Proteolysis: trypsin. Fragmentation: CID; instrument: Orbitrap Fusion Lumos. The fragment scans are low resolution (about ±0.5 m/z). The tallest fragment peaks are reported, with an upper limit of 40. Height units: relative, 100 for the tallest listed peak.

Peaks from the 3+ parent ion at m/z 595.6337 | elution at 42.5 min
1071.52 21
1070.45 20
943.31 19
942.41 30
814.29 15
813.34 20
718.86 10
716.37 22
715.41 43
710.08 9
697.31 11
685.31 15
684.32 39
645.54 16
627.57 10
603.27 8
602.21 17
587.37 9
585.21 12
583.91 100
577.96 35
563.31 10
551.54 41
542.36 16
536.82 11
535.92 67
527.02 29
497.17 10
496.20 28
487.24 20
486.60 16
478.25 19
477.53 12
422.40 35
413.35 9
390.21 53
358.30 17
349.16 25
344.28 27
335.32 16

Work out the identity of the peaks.
y(3) (349.16), y(4) (496.20), y(6) (684.32), y(7) (813.34), y(8) (942.41), y(9) (1070.45), y(9)++ (535.92), b(2) (487.24), b(3) (602.21), b(4) (715.41), b(4)++ (358.30), b(5)++ (422.40), b(6)++ (486.60), b(7)++ (551.54), b(9)++ (645.54), b(10)++ (718.86), b(4)-H2O (697.31), b(7)-H2O++ (542.36), b(10)-H2O++ (710.08), y(4) iso1 (497.17), b(3) iso1 (603.27), y(6) iso1 (685.31), b(4) iso1 (716.37), y(8) iso1 (943.31)

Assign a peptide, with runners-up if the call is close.
1. EK[+229.1629]DIQEESTFSSR | 99%